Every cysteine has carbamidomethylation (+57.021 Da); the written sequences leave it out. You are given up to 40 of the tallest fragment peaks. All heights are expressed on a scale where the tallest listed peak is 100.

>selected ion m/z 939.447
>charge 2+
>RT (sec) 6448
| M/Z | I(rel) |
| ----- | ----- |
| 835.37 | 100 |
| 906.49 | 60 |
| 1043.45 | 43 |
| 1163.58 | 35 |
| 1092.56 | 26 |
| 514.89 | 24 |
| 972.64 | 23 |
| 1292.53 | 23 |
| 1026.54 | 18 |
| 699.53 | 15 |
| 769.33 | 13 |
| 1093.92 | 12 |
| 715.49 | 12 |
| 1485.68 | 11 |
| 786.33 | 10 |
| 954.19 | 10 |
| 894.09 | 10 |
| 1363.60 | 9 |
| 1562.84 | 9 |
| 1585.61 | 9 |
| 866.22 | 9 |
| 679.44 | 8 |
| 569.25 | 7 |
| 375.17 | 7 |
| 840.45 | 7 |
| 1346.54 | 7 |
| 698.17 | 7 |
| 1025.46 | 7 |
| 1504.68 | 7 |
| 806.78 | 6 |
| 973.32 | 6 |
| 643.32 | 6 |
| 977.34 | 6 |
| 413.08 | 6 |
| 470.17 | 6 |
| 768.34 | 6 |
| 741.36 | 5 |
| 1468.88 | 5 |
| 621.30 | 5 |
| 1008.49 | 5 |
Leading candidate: DVDNAAEADAAPYTVVEK
Certainty: highly likely, 90%
Formula: C80H124N20O32
Intensity explained: 75%
Bond coverage: 8 of 17
Observed mass: 1876.879 Da
Annotation: 375.17 y3 | 835.37 y7 | 906.49 y8 | 977.34 y9 | 1092.56 y10 | 1163.58 y11 | 1292.53 y12 | 1363.60 y13 | 715.49 b7 | 786.33 b8 | 972.64 b10 | 1043.45 b11 | 1346.54 y13-NH3 | 569.25 b6-NH3 | 698.17 b7-NH3 | 768.34 b8-H2O | 769.33 b8-NH3 | 954.19 b10-H2O | 1025.46 b11-H2O | 1026.54 b11-NH3 | 1485.68 b15-H2O | 1585.61 b16-NH3

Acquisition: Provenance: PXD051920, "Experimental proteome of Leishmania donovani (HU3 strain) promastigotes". The biological source of the sample is Leishmania donovani. Sample conditions: strain: HU3; material: promastigote cells; time: mid-logarithmic growth phase; medium: RPMI with 10% fetal bovine serum and hemin. Protein cleavage by trypsin. MS/MS acquired on LTQ Orbitrap Velos. Fragments were measured at unit resolution, so match them within 0.5 m/z.